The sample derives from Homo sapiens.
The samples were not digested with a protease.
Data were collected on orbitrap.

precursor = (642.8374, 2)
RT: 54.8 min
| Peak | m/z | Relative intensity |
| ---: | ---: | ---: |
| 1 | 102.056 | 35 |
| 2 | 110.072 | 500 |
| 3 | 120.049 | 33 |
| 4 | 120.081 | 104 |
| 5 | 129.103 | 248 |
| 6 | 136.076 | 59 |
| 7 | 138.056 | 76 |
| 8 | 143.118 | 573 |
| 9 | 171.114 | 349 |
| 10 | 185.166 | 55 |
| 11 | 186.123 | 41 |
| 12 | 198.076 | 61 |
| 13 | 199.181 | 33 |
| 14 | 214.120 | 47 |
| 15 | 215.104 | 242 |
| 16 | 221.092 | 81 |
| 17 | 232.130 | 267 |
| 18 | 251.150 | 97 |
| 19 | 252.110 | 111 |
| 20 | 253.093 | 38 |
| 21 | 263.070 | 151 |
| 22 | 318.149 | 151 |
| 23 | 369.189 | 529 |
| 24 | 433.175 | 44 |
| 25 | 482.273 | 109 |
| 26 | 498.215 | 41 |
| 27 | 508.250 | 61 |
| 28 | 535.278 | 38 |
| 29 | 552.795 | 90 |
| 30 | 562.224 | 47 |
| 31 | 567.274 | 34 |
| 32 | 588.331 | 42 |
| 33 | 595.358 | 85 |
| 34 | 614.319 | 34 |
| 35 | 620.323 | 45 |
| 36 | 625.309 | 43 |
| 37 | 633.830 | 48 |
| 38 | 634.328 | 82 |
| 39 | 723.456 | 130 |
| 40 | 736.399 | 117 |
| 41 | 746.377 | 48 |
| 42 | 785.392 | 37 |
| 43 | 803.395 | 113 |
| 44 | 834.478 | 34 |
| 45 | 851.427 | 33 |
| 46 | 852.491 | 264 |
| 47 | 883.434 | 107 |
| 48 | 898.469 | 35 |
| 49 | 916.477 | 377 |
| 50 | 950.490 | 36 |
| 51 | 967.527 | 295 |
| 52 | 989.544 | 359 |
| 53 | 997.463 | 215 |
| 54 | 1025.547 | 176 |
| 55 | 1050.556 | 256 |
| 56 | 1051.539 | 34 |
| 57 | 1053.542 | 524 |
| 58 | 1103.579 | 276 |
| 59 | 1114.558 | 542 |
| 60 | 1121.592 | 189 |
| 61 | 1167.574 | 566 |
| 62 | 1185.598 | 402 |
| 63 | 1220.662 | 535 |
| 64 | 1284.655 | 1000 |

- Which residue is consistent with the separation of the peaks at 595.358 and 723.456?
  The interval measures 128.098 and matches lysine (K), residue mass 128.095.

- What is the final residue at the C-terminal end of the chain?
  Valine [V].

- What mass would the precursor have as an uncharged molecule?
  Subtract 1.00728 from the m/z and multiply the result by 2: 1283.660 Da.

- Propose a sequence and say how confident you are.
  GLM(ox)DEKLLHNV
Confidence: near certain, 99%

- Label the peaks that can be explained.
  imm. E at 102.056, imm. H at 110.072, a(2) at 143.118, b(2) at 171.114, y(2)-H2O at 214.120, y(2)-NH3 at 215.104, y(2) at 232.130, LH internal at 251.150, HN internal at 252.110, M(ox)D internal at 263.070, b(3) at 318.149, y(3) at 369.189, b(4) at 433.175, y(4) at 482.273, b(5) at 562.224, y(5) at 595.358, y(10)++ at 614.319, precursor-H2O++ at 633.830, precursor-NH3++ at 634.328, y(6) at 723.456, b(7)-H2O at 785.392, b(7) at 803.395, y(7)-H2O at 834.478, y(7) at 852.491, b(8)-H2O at 898.469, b(8) at 916.477, y(8)-NH3 at 950.490, y(8) at 967.527, b(9)-CH4SO at 989.544, a(9) at 1025.547, y(9)-CH4SO at 1050.556, b(9) at 1053.542, b(10)-CH4SO at 1103.579, y(9) at 1114.558, b(10) at 1167.574

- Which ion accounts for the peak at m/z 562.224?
  It is b(5) at m/z 562.224: the first 5 residues (GLMDE), charge 1+.

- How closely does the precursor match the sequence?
  The deviation from the calculated m/z of 642.8345 is +4.6 ppm.

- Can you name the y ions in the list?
  y2, y3, y4, y5, y6, y7, y8, y9 and y10.

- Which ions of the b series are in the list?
  b2, b3, b4, b5, b7, b8, b9 and b10.